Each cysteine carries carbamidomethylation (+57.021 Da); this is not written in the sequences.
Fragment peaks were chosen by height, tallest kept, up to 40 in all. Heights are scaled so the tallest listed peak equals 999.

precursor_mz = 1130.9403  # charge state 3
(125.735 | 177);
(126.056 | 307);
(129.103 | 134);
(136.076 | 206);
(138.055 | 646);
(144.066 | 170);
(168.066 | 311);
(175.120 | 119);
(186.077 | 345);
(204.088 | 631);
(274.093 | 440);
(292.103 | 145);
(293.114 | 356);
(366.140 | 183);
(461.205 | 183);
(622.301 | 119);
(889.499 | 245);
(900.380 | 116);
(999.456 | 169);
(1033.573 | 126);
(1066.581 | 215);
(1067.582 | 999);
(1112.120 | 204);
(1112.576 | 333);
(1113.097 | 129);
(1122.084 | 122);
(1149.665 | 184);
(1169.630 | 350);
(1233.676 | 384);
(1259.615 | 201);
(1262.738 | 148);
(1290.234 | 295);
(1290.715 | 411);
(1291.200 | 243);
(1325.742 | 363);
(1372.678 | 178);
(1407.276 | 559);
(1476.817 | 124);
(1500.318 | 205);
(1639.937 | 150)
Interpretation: YEVSVYALKDTLTSRPAQGVVTTLENVSPPR, probability 0.90
Mods: none
Chemical formula: C150H244N40O49
Mass error: +4.7 ppm
Share of listed intensity explained: 31%
Bond coverage: 9 of 30
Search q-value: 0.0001
From protein: Fibronectin (FN1, P02751)
Residues: 1879-1909
Organism: Homo sapiens
Measured neutral mass: 3389.799 Da
Residues the ladder does not order: Y1-E2, S4-V5, T11-P30
Labelled peaks: y(1) = 175.120, y(21)^2 = 1112.120, y(22)^2 = 1169.630, y(23)^2 = 1233.676, y(24)^2 = 1290.234, y(25)^2 = 1325.742, y(26)^2 = 1407.276, y(28)^2 = 1500.318, y(29)^3 = 1033.573, b(2) = 293.114, b(4)-H2O = 461.205, imm Y = 136.076

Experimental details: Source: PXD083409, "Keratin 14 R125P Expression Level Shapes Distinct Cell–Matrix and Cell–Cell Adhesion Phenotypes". organism=Homo sapiens. Conditions of this sample: material: integrin adhesion complexes from keratinocytes; time: 72 h culture; extract: DTBP-crosslinked integrin adhesion complex isolation, in-gel trypsin digestion. Protein cleavage by trypsin. Which instrument? Q Exactive HF.